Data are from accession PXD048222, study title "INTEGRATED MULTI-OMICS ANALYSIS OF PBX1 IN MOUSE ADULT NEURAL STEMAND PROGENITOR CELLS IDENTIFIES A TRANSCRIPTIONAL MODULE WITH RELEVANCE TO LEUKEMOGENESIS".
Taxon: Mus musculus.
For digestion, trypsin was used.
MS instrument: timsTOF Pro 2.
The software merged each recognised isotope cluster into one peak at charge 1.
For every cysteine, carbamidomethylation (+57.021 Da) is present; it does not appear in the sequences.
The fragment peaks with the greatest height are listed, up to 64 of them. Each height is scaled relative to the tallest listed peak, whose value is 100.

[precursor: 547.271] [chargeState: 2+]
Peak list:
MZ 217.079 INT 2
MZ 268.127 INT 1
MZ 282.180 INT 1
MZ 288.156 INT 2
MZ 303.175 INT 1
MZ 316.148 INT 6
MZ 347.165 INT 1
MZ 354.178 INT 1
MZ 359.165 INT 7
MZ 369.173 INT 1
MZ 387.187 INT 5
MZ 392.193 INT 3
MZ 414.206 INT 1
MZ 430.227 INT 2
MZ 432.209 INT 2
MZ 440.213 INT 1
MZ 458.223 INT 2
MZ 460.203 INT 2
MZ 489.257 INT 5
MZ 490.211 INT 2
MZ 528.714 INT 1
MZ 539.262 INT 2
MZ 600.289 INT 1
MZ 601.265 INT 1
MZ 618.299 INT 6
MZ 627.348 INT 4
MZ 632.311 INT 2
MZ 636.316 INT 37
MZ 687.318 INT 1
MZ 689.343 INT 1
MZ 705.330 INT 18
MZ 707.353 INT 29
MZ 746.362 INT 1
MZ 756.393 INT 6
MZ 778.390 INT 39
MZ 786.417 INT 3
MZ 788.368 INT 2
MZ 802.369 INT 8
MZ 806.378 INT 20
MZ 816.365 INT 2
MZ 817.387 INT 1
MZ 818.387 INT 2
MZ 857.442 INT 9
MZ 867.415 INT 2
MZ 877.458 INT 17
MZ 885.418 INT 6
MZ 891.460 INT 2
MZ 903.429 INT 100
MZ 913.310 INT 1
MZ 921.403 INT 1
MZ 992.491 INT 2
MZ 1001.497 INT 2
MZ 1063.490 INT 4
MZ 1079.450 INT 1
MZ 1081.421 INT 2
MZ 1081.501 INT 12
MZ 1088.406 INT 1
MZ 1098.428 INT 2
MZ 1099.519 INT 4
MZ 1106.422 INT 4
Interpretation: TDVAAPFGGMK
Conf.: firm, 99%
Formula: C48H76N12O15S
Theoretical neutral mass: 1092.5274 Da
Matched intensity: 38%
Bond coverage: 7 of 10
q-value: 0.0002
Taxon: Mus musculus
Stretches of unproven order: G8-K11
Peak annotations:
mz,ion
392.193,y4
539.262,y5
636.316,y6
707.353,y7
354.178,y7 2+
778.390,y8
877.458,y9
992.491,y10
217.079,b2
316.148,b3
387.187,b4
458.223,b5
369.173,b4-H2O
440.213,b5-H2O
288.156,a3
430.227,a5
490.211,internal PFGGM